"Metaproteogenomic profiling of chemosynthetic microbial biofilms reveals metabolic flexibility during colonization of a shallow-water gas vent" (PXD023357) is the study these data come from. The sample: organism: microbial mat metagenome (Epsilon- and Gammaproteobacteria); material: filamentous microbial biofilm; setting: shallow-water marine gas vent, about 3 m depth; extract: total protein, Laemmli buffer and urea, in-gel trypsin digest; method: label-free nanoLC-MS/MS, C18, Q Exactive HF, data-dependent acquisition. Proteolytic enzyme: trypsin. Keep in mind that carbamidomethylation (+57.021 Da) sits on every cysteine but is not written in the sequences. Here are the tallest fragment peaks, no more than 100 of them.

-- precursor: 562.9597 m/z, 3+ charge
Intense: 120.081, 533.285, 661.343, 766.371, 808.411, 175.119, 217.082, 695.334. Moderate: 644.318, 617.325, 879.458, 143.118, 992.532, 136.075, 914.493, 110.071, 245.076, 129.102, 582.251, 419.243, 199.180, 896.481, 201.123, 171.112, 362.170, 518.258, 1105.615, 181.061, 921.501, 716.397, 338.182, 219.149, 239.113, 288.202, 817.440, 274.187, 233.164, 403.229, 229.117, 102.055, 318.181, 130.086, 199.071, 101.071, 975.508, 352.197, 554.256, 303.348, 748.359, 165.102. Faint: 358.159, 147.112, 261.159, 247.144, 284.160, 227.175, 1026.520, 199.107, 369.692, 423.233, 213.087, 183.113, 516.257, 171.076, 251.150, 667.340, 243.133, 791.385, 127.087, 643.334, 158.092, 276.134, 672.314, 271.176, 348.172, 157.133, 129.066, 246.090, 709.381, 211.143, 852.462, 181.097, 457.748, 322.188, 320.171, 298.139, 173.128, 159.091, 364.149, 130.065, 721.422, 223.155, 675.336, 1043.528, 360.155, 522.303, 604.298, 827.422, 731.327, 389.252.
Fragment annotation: {"y1": 175.119, "y2": 288.202, "y3": 419.243, "y4": 533.285, "y5": 661.343, "y6": 808.411, "y7": 921.501, "y8": 992.532, "y9": 1105.615, "b2": 245.076, "b5": 582.251, "b6": 695.334, "b6²⁺": 348.172, "b7": 766.371, "b8": 879.458, "b9": 1026.520, "y1-NH3": 158.092, "y2-NH3": 271.176, "y4-NH3": 516.257, "y5-NH3": 644.318, "y6-NH3": 791.385, "y8-NH3": 975.508, "b7-H2O": 748.359, "a2": 217.082, "a5": 554.256, "a6": 667.340, "internal-VT-CO": 173.128, "internal-VT-H2O": 183.113, "internal-VT": 201.123, "internal-HL-CO": 223.155, "internal-EV": 229.117, "internal-LF-CO": 233.164, "internal-TH": 239.113, "internal-NM": 246.090, "internal-HL": 251.150, "internal-LF": 261.159, "internal-FQ": 276.134, "internal-VTH-H2O": 320.171, "internal-HLA": 322.188, "internal-VTH": 338.182, "internal-THL": 352.197, "internal-THLA": 423.233, "imm(Q)": 101.071, "imm(E)": 102.055, "imm(H)": 110.071, "imm(F)": 120.081}
Possible sequences:
1. DEVTHLALFQNMIR (very strong)
Modified residues: none | Monoisotopic mass: 1685.8559 Da | Matched intensity: 66% | Bond coverage: 10 of 13 | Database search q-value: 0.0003 | Precursor neutral mass: 1685.857 Da